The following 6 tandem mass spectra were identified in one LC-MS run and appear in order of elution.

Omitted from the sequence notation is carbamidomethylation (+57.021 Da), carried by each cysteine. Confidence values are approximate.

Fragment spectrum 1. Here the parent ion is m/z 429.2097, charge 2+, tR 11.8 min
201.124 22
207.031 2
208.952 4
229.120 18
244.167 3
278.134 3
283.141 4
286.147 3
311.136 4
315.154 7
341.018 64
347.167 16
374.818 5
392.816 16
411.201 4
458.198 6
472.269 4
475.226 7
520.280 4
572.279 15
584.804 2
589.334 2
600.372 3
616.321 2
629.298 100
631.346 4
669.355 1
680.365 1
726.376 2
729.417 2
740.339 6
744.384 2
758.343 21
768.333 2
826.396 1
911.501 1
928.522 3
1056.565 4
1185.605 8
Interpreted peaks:
201.124: a(2)
229.120: b(2)
283.141: GPQ internal
315.154: y(6)^2
347.167: y(3)
458.198: y(4)-NH3
475.226: y(4)
572.279: y(5)
629.298: y(6)
740.339: y(7)-H2O
758.343: y(7)
Possible peptides: {"VEGPQGDR": "99%"}
Calculated monoisotopic mass: 856.4039 Da | Explained intensity: 59% | Backbone bonds with an ion: 5 of 7

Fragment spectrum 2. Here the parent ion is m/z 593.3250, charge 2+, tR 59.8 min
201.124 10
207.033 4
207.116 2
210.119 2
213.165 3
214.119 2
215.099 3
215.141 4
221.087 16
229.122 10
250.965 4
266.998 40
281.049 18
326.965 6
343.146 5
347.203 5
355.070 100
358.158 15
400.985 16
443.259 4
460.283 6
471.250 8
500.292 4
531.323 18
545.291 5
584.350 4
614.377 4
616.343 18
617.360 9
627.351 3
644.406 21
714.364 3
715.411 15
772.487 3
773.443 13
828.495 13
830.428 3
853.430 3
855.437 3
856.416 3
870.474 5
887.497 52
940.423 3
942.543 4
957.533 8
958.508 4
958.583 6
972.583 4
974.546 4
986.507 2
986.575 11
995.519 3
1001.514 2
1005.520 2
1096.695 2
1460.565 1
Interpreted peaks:
201.124: a(2)
229.122: b(2)
358.158: b(3)
471.250: b(4)
616.343: y(5)
715.411: y(6)
828.495: y(7)
957.533: y(8)
Possible peptides: {"DIELVAQELR": "90%"}
Calculated monoisotopic mass: 1184.6401 Da | Explained intensity: 18% | Backbone bonds with an ion: 4 of 9

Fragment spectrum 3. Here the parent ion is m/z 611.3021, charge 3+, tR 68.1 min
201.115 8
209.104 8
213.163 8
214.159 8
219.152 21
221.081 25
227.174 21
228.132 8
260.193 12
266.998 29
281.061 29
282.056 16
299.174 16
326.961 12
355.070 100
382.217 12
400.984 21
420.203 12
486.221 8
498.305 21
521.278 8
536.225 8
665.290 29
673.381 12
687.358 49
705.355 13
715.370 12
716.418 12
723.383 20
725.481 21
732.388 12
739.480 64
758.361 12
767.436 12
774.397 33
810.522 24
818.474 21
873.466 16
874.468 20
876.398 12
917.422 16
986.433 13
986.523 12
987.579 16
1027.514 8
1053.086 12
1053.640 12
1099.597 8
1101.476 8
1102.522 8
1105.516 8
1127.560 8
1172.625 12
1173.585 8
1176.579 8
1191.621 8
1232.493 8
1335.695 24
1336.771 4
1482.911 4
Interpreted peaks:
227.174: b(2)
420.203: y(3)
665.290: y(11)^2
705.355: y(5)
1101.476: y(9)
1127.560: b(10)
Possible peptides: {"ILIYPMDGSHWVNMR": "90%"}
Calculated monoisotopic mass: 1830.8909 Da | Explained intensity: 9% | Backbone bonds with an ion: 5 of 14

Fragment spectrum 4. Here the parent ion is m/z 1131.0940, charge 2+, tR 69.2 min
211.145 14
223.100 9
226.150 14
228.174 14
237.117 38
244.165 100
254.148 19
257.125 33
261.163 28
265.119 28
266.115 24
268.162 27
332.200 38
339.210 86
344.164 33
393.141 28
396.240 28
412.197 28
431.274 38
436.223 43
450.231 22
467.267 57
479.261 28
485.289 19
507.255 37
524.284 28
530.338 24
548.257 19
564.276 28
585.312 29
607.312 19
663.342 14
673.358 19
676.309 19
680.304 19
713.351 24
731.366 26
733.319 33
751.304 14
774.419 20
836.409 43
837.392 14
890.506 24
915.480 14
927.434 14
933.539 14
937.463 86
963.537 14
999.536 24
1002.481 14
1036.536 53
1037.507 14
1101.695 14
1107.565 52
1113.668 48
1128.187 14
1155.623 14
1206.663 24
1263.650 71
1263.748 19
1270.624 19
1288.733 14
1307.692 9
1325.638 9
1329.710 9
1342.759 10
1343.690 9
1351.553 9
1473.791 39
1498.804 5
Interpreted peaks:
244.165: y(2)
265.119: b(2)
344.164: b(3)-H2O
393.141: YGGD internal
524.284: PIQQG internal
585.312: b(5)-H2O
673.358: y(7)
713.351: b(6)-H2O
731.366: b(6)
836.409: y(8)
937.463: y(9)
1036.536: y(10)
1107.565: y(11)
1263.650: y(13)
1307.692: b(13)-NH3
1473.791: y(15)
Possible peptides: {"YTPIQQGPLGVAVTYGGDSIPK": "90%"}
Calculated monoisotopic mass: 2260.1739 Da | Explained intensity: 35% | Backbone bonds with an ion: 10 of 21

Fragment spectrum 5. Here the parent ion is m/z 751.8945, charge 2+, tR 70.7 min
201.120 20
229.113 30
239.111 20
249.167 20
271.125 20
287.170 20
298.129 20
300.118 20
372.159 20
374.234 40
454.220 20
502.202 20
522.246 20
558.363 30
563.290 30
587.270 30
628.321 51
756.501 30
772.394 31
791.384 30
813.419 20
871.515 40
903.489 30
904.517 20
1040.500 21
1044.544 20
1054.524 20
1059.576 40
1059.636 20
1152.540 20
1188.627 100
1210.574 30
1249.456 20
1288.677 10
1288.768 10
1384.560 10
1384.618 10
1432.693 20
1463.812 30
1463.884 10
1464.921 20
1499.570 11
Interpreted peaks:
374.234: y(3)
558.363: y(5)
756.501: y(7)
871.515: y(8)
1059.576: y(10)
1188.627: y(11)
Possible peptides: {"ASGVEGMDVVALLNK": "90%"}
Calculated monoisotopic mass: 1501.7810 Da | Explained intensity: 27% | Backbone bonds with an ion: 6 of 14

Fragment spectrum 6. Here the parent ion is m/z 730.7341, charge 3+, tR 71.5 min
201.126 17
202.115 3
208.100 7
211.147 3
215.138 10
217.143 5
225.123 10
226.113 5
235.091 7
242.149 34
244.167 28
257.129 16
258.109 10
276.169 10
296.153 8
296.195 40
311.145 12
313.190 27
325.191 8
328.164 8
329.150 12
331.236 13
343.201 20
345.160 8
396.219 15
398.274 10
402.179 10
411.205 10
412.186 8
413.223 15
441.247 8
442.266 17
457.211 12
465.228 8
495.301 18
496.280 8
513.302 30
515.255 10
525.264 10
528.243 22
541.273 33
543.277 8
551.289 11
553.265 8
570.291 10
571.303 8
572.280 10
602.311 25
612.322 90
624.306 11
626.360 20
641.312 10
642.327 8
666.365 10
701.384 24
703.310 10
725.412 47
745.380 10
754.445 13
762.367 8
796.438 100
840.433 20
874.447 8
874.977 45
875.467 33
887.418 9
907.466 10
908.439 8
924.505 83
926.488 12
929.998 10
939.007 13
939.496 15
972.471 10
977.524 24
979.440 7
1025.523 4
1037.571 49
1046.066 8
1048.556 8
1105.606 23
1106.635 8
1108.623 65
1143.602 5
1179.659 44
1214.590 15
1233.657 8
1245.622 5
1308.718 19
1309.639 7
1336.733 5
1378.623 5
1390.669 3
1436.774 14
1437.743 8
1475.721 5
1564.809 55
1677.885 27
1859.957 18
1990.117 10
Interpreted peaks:
201.126: b(2)
215.138: TL internal
242.149: LQ internal
258.109: QE internal
276.169: y(2)
296.195: b(3)-H2O
313.190: LQA internal
343.201: TLQ internal
413.223: y(3)
442.266: b(4)
495.301: b(5)-H2O
496.280: b(5)-NH3
513.302: b(5)
541.273: y(4)
612.322: y(5)
725.412: y(6)
754.445: b(8)
796.438: y(7)
874.977: y(17)^2
907.466: y(8)-NH3
924.505: y(8)
929.998: y(18)-H2O^2
939.007: y(18)^2
1037.571: y(9)
1046.066: y(20)^2
1108.623: y(10)
1179.659: y(11)
1308.718: y(12)
1436.774: y(13)
1564.809: y(15)
1677.885: y(16)
1859.957: y(18)-NH3
1990.117: y(19)
Possible peptides: {"VTLQAIGAQEAALQAIAQHTR": "99%"}
Calculated monoisotopic mass: 2189.1917 Da | Explained intensity: 58% | Backbone bonds with an ion: 18 of 20

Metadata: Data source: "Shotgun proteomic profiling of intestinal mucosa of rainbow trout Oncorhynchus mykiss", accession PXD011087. The specimen is from Oncorhynchus mykiss. Conditions of this sample: material: posterior intestinal mucosa; treatment: mock exposure (sterile tryptic soya broth); time: 3 days post exposure; extract: FASP tryptic digest. The peptides come from proteins digested with trypsin. These spectra were measured on TripleTOF 5600.